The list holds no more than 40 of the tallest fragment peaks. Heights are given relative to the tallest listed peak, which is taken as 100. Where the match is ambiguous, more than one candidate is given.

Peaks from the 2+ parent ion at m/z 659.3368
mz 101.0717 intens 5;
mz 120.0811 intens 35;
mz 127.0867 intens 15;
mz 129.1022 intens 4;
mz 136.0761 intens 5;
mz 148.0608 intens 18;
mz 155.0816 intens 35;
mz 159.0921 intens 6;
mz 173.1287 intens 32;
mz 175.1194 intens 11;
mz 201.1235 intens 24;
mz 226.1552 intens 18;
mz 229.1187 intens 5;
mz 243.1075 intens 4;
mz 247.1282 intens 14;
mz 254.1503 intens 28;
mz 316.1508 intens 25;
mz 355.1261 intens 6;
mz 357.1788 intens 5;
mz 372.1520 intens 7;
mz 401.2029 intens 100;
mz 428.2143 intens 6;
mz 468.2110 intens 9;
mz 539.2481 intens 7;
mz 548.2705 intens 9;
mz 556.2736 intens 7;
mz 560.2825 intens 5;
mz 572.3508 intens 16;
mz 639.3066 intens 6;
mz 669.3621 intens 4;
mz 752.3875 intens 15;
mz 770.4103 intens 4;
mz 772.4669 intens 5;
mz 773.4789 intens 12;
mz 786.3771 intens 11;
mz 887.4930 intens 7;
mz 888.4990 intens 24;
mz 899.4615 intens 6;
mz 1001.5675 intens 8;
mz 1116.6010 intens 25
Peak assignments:
| m/z | ion |
|---|---|
| 148.0608 | y1 |
| 247.1282 | y2 |
| 401.2029 | y4 |
| 548.2705 | y5 |
| 243.1075 | b2 |
| 372.1520 | b3 |
| 556.2736 | b5 |
| 669.3621 | b6 |
| 770.4103 | b7 |
| 229.1187 | y2-H2O |
| 355.1261 | b3-NH3 |
| 468.2110 | b4-NH3 |
| 539.2481 | b5-NH3 |
| 752.3875 | b7-H2O |
| 899.4615 | b8-H2O |
| 101.0717 | a1 |
| 127.0867 | int PG-CO |
| 155.0816 | int PG |
| 254.1503 | int PGV |
| 357.1788 | int NEL |
| 428.2143 | int NELA |
| 120.0811 | imm F |
Rank 1: QNELALTFPGVE [99%]
Calculated monoisotopic mass: 1316.6612 Da
Explained intensity: 58%
Bond coverage: 8 of 11
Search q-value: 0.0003
Observed mass: 1316.659 Da
Residues whose order the peaks leave open: Q1-N2, L4-A5, P9-G10

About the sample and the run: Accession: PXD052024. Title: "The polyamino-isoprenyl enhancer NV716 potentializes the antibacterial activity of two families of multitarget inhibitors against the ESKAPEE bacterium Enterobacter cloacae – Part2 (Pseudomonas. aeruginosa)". Sample source (organism): Pseudomonas aeruginosa BWHPSA046. Enzyme: trypsin. Spectra from Q Exactive Plus. These are deconvoluted peaks, so an ion of higher charge, the precursor included, can appear at its 1+ m/z.